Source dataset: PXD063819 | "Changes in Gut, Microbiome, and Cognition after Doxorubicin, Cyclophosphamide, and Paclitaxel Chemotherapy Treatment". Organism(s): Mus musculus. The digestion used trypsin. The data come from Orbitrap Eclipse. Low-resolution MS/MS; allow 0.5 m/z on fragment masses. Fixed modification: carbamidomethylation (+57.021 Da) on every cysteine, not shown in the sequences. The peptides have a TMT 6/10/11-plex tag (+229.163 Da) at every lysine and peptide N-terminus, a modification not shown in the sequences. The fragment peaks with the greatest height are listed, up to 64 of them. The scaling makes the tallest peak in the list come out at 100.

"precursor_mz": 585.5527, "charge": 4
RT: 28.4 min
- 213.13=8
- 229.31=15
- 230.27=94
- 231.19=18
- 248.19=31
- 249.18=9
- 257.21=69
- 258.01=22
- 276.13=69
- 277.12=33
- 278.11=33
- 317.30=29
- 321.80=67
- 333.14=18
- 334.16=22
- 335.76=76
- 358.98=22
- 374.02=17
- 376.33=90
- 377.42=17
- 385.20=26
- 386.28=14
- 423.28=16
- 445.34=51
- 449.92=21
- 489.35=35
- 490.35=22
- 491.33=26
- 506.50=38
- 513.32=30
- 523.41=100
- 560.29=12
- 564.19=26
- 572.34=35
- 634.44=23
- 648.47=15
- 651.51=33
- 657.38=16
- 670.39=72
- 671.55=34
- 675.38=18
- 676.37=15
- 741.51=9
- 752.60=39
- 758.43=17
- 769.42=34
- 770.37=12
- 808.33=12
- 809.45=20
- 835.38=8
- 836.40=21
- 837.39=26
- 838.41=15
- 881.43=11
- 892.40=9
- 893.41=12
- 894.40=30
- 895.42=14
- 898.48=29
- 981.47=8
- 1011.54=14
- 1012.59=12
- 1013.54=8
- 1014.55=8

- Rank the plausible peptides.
  EVNVSPCPTDPCQLHK
Estimated confidence: firm, 99%

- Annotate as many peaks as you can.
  {"y1": 376.33, "y2^2": 257.21, "y6^2": 506.50, "b3": 572.34, "y2": 513.32, "y1 iso1": 377.42, "b5": 758.43, "y6": 1011.54, "b5-NH3": 741.51, "y12^2": 835.38}

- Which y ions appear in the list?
  y1, y2, y6 and y12.